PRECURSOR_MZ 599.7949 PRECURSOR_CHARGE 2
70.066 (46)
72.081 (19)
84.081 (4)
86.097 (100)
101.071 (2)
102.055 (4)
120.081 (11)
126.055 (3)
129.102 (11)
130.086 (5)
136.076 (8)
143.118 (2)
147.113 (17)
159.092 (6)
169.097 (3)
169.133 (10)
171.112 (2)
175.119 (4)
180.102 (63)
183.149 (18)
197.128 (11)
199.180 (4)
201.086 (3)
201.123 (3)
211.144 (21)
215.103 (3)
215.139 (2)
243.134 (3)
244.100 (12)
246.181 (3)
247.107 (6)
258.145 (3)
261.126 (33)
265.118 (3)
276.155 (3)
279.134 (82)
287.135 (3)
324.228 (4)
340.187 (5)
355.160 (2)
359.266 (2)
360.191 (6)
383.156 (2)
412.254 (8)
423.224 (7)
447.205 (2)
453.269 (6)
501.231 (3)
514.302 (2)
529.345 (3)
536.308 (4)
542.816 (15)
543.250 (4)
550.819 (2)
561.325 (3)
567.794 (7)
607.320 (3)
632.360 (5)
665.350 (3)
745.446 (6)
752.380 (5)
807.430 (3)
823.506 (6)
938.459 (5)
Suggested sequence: LM(ox)WSELFEK - very high
Monoisotopic mass: 1197.5740 Da
Error: +1.0 ppm
Share of listed intensity explained: 37%
Backbone bonds with an ion: 8 of 8
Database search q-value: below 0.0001
Protein match: 2-oxoglutarate dehydrogenase, mitochondrial (CNAG_03674, J9VKN8)
Measured neutral mass: 1197.575 Da
Peaks accounted for:
immonium K-NH3: 84.081
immonium L/I: 86.097
immonium E: 102.055
immonium F: 120.081
y1-H2O+: 129.102
y1-NH3+: 130.086
y1+: 147.113
immonium W: 159.092
b2-CH4SO+: 197.128
y2-H2O+: 258.145
b2+: 261.126
y2+: 276.155
y3+: 423.224
b3+: 447.205
y4+: 536.308
y8++: 543.250
parent-CH4SO++: 567.794
y5+: 665.350
y6+: 752.380
y7+: 938.459
Looks chimeric with: LPLELASDLVK (2+), giving b2+ 211.144, y2+ 246.181, b3+ 324.228, y3+ 359.266, b4+ 453.269, y5+ 561.325, y6+ 632.360, y7+ 745.446

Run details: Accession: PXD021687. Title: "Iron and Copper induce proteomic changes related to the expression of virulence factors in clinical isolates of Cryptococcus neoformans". Sample organism: Cryptococcus neoformans VNI. Sample conditions: strain: clinical isolate 2807 (VNI); material: cytoplasmic protein extract of yeast cells; medium: minimal medium. Digested with trypsin. Data were collected on Q Exactive HF.